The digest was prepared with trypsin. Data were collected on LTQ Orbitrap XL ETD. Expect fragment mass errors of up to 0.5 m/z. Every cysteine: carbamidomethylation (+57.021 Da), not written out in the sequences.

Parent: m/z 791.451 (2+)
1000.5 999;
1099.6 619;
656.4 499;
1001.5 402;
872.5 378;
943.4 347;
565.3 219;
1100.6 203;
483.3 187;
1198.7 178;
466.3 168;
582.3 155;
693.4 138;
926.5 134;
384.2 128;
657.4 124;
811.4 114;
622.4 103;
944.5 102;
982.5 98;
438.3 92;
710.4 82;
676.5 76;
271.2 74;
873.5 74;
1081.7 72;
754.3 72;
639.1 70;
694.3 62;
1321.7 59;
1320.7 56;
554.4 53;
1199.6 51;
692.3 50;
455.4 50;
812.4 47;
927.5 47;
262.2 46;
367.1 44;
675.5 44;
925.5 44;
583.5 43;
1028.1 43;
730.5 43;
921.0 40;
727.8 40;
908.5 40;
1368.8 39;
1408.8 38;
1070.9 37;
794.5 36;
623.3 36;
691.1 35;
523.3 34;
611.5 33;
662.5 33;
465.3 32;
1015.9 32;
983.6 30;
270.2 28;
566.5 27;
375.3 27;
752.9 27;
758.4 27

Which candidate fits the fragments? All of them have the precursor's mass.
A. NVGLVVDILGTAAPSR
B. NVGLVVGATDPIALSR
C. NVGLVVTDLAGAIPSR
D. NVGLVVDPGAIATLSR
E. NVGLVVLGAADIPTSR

NVGLVVGATDPIALSR (B).

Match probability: 0.99
Fragment annotation:
  262.2 y2
  271.2 b3
  367.1 b4-NH3
  375.3 y3
  384.2 b4
  455.4 a5
  465.3 b5-H2O
  466.3 b5-NH3
  483.3 b5
  554.4 a6
  565.3 b6-NH3
  566.5 b6-NH3 isotope
  582.3 b6
  622.4 b7-NH3
  623.3 b7-NH3 isotope
  656.4 y6
  657.4 y6 isotope
  692.3 b8-H2O
  693.4 b8-NH3
  694.3 b8-NH3 isotope
  710.4 b8
  794.5 b9-NH3
  811.4 b9
  812.4 b9 isotope
  872.5 y8
  873.5 y8 isotope
  908.5 b10-H2O
  925.5 y9-H2O
  926.5 b10
  927.5 b10 isotope
  943.4 y9
  944.5 y9 isotope
  982.5 y10-H2O
  1000.5 y10
  1001.5 y10 isotope
  1081.7 y11-H2O
  1099.6 y11
  1100.6 y11 isotope
  1198.7 y12
  1199.6 y12 isotope
  1320.7 b14
  1368.8 y14